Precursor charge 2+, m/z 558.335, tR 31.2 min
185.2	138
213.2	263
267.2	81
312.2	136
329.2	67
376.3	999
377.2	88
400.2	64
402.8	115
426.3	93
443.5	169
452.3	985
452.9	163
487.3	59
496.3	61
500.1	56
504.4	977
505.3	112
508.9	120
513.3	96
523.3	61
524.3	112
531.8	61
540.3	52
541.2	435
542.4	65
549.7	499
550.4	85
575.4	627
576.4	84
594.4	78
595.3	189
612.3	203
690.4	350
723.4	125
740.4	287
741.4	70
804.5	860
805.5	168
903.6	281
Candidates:
1) VLVNDAQK[+229.1629], probability 99%
Formula: C46[13C]4H87N12[15N]O15 | Bonds covered: 7 of 7 | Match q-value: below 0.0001 | From protein: Transcription intermediary factor 1-beta (TRIM28, Q13263) | Organism: Homo sapiens | Measured neutral mass: 1114.655 Da
Annotated peaks: 376.3 [y1]; 504.4 [y2]; 575.4 [y3]; 690.4 [y4]; 804.5 [y5]; 402.8 [y5^2]; 903.6 [y6]; 452.3 [y6^2]; 508.9 [y7^2]; 213.2 [b2]; 312.2 [b3]; 426.3 [b4]; 541.2 [b5]; 612.3 [b6]; 740.4 [b7]; 487.3 [y2-NH3]; 443.5 [y6-H2O^2]; 523.3 [b5-H2O]; 524.3 [b5-NH3]; 594.4 [b6-H2O]; 595.3 [b6-NH3]; 723.4 [b7-NH3]; 185.2 [a2]; 513.3 [a5]; 549.7 [p-H2O^2]; 377.2 [y1 M+1]; 505.3 [y2 M+1]; 576.4 [y3 M+1]; 741.4 [b7 M+1]; 805.5 [y5 M+1]

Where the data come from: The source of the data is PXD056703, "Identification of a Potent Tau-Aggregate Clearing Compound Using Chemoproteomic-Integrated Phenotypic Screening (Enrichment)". Organism: Homo sapiens. Sample conditions: strain: SH-SY5Y; material: cell lysate; extract: streptavidin enrichment of probe-labelled proteins. Enzymatic digestion was performed using trypsin. Setup: Orbitrap Fusion Lumos, CID. Fragment m/z values are accurate only to about 0.5.